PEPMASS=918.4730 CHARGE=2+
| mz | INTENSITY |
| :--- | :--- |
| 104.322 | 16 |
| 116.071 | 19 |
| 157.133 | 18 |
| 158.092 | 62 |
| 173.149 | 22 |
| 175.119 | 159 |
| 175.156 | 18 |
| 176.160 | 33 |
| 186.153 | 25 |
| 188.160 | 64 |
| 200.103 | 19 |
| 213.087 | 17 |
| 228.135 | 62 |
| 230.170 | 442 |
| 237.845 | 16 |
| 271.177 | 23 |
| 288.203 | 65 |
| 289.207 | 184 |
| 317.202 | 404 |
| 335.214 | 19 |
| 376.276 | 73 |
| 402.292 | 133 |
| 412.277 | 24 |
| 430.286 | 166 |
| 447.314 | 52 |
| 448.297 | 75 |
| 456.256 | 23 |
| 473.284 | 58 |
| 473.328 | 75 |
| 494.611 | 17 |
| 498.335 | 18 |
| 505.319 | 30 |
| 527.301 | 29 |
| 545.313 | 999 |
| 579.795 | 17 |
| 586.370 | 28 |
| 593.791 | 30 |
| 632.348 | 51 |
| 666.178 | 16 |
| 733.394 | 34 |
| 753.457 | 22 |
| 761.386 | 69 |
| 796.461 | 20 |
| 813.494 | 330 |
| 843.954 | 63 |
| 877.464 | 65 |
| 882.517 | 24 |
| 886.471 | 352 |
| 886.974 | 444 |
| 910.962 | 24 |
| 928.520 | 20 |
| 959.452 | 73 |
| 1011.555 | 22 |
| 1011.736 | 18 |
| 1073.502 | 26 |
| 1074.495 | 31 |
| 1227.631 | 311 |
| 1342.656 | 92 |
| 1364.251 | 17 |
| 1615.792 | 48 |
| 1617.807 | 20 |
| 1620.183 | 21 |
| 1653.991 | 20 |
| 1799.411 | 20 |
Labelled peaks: 158.092 (y1-NH3+), 175.119 (y1+), 228.135 (int. NI), 230.170 (cleaved tag), 271.177 (y2-NH3+), 288.203 (y2+), 289.207 (a1+), 317.202 (b1+), 402.292 (a2+), 412.277 (b2-H2O+), 430.286 (b2+), 456.256 (y4-NH3+), 473.284 (y4+), 527.301 (b3-H2O+), 545.313 (b3+), 586.370 (y5+), 632.348 (b4+), 733.394 (a5+), 761.386 (b5+), 796.461 (y7-NH3+), 813.494 (y7+), 886.471 (precursor-CH4SO++), 886.974 (precursor-CH4SO++ M+1), 928.520 (y8+), 959.452 (b7-CH4SO+), 1011.555 (y9-CH4SO+), 1073.502 (b8-CH4SO+), 1227.631 (y11-CH4SO+), 1342.656 (y12-CH4SO+)
Proposed sequence: [+229.1629]-SLN[+0.9840]SEM[+15.9949]DNILANLR
How sure: 99%
Molecular formula: C73[13C]4H131N20[15N]O28S
Monoisotopic mass: 1834.9298 Da
Matched intensity: 81%
Bond coverage: 11 of 13
Species: Mus musculus

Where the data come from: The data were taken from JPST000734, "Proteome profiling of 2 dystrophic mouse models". Species of origin: Mus musculus. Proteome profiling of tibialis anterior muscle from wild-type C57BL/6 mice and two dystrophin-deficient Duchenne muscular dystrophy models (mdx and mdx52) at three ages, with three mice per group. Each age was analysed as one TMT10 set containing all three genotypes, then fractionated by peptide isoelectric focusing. Sample conditions: strain: C57BL/6 background; material: tibialis anterior muscle; health: mixed: healthy and Duchenne muscular dystrophy models; time: 16 weeks of age; multiplexed genotypes: wild type, mdx, mdx52 (3 mice each); fraction: IEF fraction 01. The protease here was trypsin. Peptides were fragmented with HCD and the spectra were recorded on Q Exactive.